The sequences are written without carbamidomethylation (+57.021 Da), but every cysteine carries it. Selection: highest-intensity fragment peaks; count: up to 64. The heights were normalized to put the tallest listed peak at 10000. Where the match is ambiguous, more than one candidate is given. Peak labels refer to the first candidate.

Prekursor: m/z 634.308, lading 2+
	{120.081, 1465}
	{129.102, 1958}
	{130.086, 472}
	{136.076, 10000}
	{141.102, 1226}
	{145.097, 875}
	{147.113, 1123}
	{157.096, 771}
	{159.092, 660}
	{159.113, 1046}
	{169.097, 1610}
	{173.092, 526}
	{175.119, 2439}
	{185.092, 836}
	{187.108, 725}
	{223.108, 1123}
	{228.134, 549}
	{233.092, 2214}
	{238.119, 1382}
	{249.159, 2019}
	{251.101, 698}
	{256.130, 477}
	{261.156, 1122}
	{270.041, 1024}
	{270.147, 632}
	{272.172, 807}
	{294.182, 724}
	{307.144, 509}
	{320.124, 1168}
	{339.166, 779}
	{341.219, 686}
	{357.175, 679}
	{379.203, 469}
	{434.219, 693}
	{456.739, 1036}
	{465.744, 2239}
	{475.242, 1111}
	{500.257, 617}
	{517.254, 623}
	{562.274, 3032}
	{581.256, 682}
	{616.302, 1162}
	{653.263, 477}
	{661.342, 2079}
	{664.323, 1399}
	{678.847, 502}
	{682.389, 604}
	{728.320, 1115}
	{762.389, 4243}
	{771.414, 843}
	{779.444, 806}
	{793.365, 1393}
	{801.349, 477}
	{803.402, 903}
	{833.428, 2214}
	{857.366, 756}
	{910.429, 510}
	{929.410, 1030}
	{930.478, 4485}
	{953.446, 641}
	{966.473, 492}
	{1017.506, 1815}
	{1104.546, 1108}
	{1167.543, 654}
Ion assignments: 175.119 (y1 +R); 475.242 (y4 +GWG); 562.274 (y5 +S); 661.342 (y6 +V); 762.389 (y7 +T); 833.428 (y8 +A); 930.478 (y9 +P); 465.744 (y9^2+); 1017.506 (y10 +S); 1104.546 (y11 +S); 251.101 (b2 +YS); 793.365 (b8); 456.739 (y9-18^2+); 500.257 (y10-18^2+); 233.092 (b2-18); 320.124 (b3-18); 223.108 (a2); 141.102 (int. PA-28); 145.097 (int. AT-28); 157.096 (int. SP-28); 159.113 (int. VS-28); 169.097 (int. PA); 173.092 (int. AT); 185.092 (int. SP); 187.108 (int. VS); 238.119 (int. SPA-18); 256.130 (int. SPA); 270.147 (int. PAT); 357.175 (int. SPAT); 136.076 (immonium Y); 159.092 (immonium W)
Peptide matches:
1. YSSPATVSGWGR (99%)
Matched intensity: 66%
Backbone bonds with an ion: 9 of 11
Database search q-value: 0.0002
Protein: Coagulation factor IX (f9a, A0A8P4GQN2)
Residues whose order the peaks leave open: G9-G11
Apparently also in the isolation window: LYSAHNDQLEFM[Oxidation]CVR, charge 3, m/z 633.62; its peaks: 434.219 (y3); 581.256 (y4); 728.320 (y5); 801.349 (b7); 857.366 (y6); 929.410 (b8)

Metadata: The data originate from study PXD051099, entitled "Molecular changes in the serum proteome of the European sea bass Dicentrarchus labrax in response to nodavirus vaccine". Sample origin: Dicentrarchus labrax. Sample conditions: material: blood serum. The proteins had been digested by trypsin. The spectra were recorded on Orbitrap Exploris 480.